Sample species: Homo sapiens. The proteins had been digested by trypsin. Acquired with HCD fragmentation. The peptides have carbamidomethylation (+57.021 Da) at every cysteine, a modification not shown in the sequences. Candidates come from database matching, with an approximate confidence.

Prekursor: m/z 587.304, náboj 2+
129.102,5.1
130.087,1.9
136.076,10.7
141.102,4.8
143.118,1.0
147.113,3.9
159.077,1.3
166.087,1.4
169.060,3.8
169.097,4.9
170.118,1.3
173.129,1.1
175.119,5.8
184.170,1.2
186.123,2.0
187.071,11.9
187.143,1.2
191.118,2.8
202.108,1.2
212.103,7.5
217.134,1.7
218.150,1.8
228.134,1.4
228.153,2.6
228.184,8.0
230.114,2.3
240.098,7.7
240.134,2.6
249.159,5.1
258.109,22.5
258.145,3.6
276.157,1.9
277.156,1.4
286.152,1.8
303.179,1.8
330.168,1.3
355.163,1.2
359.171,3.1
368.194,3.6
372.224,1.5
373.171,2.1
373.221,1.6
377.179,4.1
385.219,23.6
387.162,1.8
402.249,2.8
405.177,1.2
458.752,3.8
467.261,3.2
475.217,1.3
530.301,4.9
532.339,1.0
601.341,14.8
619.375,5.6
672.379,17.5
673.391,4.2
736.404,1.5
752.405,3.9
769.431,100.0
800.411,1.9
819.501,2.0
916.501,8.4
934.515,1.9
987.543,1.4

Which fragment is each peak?
ion	m/z
internal-PA-CO	141.102
a2	159.077
b2-H2O	169.060
internal-PA	169.097
y1	175.119
b2	187.071
internal-QV	228.134
a3	230.114
b3-H2O	240.098
internal-PAA	240.134
b3	258.109
y2-NH3	286.152
y2	303.179
internal-PAAQ	368.194
a4	377.179
y7++	385.219
b4-H2O	387.162
y3	402.249
b4	405.177
y8++	458.752
internal-PAAQV	467.261
y4	530.301
y5	601.341
y6	672.379
y7-NH3	752.405
y7	769.431
y8	916.501
y9	987.543

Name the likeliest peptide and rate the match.
EGAFPAAQVQR [0.99]